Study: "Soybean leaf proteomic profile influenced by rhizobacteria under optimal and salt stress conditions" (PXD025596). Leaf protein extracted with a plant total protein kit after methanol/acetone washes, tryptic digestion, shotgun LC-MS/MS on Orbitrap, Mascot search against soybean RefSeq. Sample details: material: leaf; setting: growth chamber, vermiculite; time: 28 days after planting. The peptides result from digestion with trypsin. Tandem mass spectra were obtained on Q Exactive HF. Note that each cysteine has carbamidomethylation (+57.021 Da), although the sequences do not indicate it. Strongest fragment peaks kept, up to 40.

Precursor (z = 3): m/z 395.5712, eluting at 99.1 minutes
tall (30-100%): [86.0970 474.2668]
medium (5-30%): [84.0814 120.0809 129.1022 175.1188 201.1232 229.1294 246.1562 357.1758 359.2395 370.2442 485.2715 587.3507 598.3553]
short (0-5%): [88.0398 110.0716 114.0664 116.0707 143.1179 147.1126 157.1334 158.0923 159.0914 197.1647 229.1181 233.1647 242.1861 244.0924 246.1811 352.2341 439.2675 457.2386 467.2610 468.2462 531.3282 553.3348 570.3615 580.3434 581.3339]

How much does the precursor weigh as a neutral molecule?
The value is 1183.692 Da, the product of (m/z − 1.00728) and 3.

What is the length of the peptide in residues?
10 residues in total.

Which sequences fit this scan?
{"KLQDLLDIAR": "almost certain, 99%"}

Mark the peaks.
K-NH3 immonium 84.0814, L/I immonium 86.0970, D immonium 88.0398, y1-NH3 158.0923, y1 175.1188, int DL-CO 201.1232, int DL 229.1181, y2-NH3 229.1294, b2 242.1861, int QD 244.0924, y2 246.1562, b3-H2O 352.2341, int LQD 357.1758, y3 359.2395, b3 370.2442, y4-NH3 457.2386, b4-H2O 467.2610, b4-NH3 468.2462, y4 474.2668, b4 485.2715, a5 570.3615, b5-H2O 580.3434, b5-NH3 581.3339, y5 587.3507, b5 598.3553